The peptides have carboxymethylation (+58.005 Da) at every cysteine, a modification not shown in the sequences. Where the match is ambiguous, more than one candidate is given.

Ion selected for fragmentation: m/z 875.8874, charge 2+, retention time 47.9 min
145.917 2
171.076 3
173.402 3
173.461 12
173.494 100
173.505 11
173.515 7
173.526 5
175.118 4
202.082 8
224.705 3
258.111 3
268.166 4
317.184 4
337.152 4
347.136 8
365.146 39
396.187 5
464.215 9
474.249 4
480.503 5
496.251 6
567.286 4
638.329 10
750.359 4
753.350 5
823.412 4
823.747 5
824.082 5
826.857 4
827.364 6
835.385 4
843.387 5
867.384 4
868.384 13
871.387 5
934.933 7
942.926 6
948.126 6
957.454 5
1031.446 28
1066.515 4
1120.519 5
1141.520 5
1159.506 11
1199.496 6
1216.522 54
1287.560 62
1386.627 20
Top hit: NSYVAGQYDDAASYAR
Match confidence: 99%
Calculated monoisotopic mass: 1749.7594 Da | Precursor error: +0.5 ppm | Intensity explained: 55% | Bond coverage: 12 of 15 | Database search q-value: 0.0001 | Measured neutral mass: 1749.760 Da | Order taken from the database: N1-S2, S13-A15
Fragment matches:
145.917 2 ?
171.076 3 ?
173.402 3 ?
173.461 12 ?
173.494 100 ?
173.505 11 ?
173.515 7 ?
173.526 5 ?
175.118 4 y1
202.082 8 b2
224.705 3 ?
258.111 3 DAA internal
268.166 4 ?
317.184 4 ?
337.152 4 a3
347.136 8 b3-H2O
365.146 39 b3
396.187 5 ?
464.215 9 b4
474.249 4 ?
480.503 5 ?
496.251 6 y4
567.286 4 y5
638.329 10 y6
750.359 4 ?
753.350 5 y7
823.412 4 ?
823.747 5 ?
824.082 5 ?
826.857 4 ?
827.364 6 ?
835.385 4 ?
843.387 5 ?
867.384 4 precursor-NH3 2+
868.384 13 y8
871.387 5 ?
934.933 7 ?
942.926 6 ?
948.126 6 ?
957.454 5 ?
1031.446 28 y9
1066.515 4 ?
1120.519 5 ?
1141.520 5 ?
1159.506 11 y10
1199.496 6 y11-NH3
1216.522 54 y11
1287.560 62 y12
1386.627 20 y13

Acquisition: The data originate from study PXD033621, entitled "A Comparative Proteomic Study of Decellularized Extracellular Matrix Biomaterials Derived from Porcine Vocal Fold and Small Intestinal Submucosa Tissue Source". The sample material stems from Sus scrofa. The sample: material: small intestinal submucosa; treatment: decellularized (commercial). The sample was digested using trypsin. Data acquired on Orbitrap Fusion.